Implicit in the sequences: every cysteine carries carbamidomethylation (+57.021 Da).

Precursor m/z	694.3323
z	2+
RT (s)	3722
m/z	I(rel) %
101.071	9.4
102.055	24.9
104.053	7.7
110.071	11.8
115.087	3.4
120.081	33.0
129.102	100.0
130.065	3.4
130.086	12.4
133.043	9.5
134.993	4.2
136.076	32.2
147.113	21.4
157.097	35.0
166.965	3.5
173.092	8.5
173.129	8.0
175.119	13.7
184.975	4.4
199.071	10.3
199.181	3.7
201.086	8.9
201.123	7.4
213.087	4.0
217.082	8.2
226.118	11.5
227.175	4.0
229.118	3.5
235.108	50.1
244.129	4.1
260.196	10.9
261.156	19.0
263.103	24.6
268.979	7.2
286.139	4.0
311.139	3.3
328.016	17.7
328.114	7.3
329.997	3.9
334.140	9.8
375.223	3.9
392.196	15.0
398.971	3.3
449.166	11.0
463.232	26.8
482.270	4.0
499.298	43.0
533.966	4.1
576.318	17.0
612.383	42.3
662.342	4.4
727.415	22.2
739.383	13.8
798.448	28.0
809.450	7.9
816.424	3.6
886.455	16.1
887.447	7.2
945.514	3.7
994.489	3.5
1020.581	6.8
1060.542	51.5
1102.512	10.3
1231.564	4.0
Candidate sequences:
- GVESEFYLAMNK (confidence 99%)
PTMs: none; Elemental formula: C62H94N14O20S; Monoisotopic mass: 1386.6490 Da; Matched intensity: 47%; Bonds covered: 9 of 11; Species: Homo sapiens; Residues the ladder does not order: G1-V2, S4-E5
Peak labels: 102.055 is immonium E, 104.053 is immonium M, 120.081 is immonium F, 129.102 is a2, 130.086 is y1-NH3, 136.076 is immonium Y, 147.113 is y1, 157.097 is b2, 199.071 is ES-H2O internal, 201.123 is VE-CO internal, 217.082 is ES internal, 229.118 is VE internal, 244.129 is y2-NH3, 261.156 is y2, 286.139 is b3, 311.139 is FY internal, 392.196 is y3, 463.232 is y4, 576.318 is y5, 739.383 is y6, 886.455 is y7, 1102.512 is y9, 1231.564 is y10

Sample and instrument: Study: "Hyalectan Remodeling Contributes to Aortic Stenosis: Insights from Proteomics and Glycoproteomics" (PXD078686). In terms of species, the sample is from Homo sapiens. Human aortic valve leaflets from heart transplant donors (controls) and from patients with calcific aortic valve disease, the latter split into noncalcified and calcified regions, were profiled by extracellular matrix proteomics to study hyalectan remodelling. This dataset holds the guanidine hydrochloride (core matrisome) extracts. The sample: material: aortic valve leaflet; extract: 4 M guanidine hydrochloride extract (core matrisome), deglycosylated. Enzyme: trypsin. Recorded with HCD fragmentation (instrument: Q Exactive HF).